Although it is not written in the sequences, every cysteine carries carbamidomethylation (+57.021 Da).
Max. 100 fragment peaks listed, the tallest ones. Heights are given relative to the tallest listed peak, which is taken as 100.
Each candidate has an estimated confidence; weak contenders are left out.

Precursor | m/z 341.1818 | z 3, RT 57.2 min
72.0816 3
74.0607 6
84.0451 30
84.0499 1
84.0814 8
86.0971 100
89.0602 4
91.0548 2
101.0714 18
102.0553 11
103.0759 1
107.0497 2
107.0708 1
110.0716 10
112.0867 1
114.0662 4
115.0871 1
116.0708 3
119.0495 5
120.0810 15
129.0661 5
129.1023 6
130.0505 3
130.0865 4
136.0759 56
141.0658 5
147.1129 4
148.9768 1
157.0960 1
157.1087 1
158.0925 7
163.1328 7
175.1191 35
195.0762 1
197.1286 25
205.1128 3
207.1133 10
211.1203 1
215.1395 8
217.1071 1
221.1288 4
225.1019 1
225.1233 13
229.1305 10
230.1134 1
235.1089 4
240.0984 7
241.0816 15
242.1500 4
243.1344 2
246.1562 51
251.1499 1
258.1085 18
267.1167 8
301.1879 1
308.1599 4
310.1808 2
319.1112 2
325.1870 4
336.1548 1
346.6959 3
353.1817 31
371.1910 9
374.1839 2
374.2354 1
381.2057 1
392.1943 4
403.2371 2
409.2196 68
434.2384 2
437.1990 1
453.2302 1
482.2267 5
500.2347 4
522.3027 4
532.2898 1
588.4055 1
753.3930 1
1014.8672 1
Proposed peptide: ELQELYAR
Match confidence: 99%
PTMs: none
Elemental formula: C45H72N12O15
Monoisotopic mass: 1020.5240 Da
Precursor error: -0.4 ppm
Matched intensity: 73%
Bonds covered: 6 of 7
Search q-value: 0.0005
Protein's organism: Helicobacter pylori
Observed mass: 1020.524 Da
Order not fixed by the main ion series: E1-L2
Annotation:
imm(L/I)	86.0971
y(3)+	409.2196
imm(Y)	136.0759
y(2)+	246.1562
y(1)+	175.1191
b(3)-H2O+	353.1817
imm(E-H2O)	84.0451
imm(Q)	101.0714
internal QE	258.1085
b(2)-H2O+	225.1233
a(1)+	102.0553
internal YA-CO	207.1133
y(2)-NH3+	229.1305
b(3)+	371.1910
a(2)+	215.1395
y(1)-NH3+	158.0925
internal QE-H2O	240.0984
b(4)-H2O+	482.2267
y(4)+	522.3027
y(3)-NH3+	392.1943
internal LQ	242.1500
internal YA	235.1089
b(4)+	500.2347
y(3)++	205.1128
b(2)+	243.1344
y(1)-H2O+	157.1087
imm(R-NH3)	112.0867
internal QE-CO	230.1134

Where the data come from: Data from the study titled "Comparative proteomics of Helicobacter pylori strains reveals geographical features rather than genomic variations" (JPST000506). Sample conditions: organism: Helicobacter pylori. Peptides were produced with trypsin as the protease.